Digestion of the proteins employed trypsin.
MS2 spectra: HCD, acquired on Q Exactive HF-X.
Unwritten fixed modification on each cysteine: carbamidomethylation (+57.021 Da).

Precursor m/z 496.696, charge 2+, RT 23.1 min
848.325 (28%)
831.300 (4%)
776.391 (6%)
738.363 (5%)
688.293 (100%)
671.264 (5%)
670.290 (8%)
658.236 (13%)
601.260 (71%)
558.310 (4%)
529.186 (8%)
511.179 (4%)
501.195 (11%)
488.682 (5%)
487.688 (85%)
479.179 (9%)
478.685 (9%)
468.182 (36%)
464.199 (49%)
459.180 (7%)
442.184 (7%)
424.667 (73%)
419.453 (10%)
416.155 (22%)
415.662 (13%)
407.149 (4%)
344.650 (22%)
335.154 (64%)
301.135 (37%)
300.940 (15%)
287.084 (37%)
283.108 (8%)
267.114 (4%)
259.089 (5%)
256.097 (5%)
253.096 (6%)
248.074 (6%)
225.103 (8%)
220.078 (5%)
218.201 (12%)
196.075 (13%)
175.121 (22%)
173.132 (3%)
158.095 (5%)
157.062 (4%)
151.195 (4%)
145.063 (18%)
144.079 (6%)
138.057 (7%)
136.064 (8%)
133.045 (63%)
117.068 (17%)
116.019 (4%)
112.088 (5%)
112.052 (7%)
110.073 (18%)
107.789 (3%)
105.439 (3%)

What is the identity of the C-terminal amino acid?
Arginine, R.

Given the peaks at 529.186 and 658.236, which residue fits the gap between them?
A residue mass of 129.043, that of glutamate (E), matches the observed gap of 129.050.

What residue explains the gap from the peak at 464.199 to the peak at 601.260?
The separation is 137.061, consistent with histidine (H) at residue mass 137.059.

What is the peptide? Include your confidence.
{"GSCSHECR": "99%"}

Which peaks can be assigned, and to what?
175.121 (y(1)), 335.154 (y(2)), 464.199 (y(3)), 601.260 (y(4)), 301.135 (y(4) 2+), 688.293 (y(5)), 344.650 (y(5) 2+), 848.325 (y(6)), 424.667 (y(6) 2+), 468.182 (y(7) 2+), 145.063 (b(2)), 529.186 (b(5)), 658.236 (b(6)), 158.095 (y(1)-NH3), 671.264 (y(5)-NH3), 831.300 (y(6)-NH3), 415.662 (y(6)-H2O 2+), 416.155 (y(6)-NH3 2+), 459.180 (y(7)-H2O 2+), 287.084 (b(3)-H2O), 511.179 (b(5)-H2O), 256.097 (b(5)-H2O 2+), 117.068 (a(2)), 501.195 (a(5)), 487.688 (precursor-H2O 2+), 220.078 (internal-SC-CO), 225.103 (internal-SH), 248.074 (internal-SC), 267.114 (internal-HE), 110.073 (Imm-H), 112.088 (Imm-R-NH3), 133.045 (Imm-C(cam))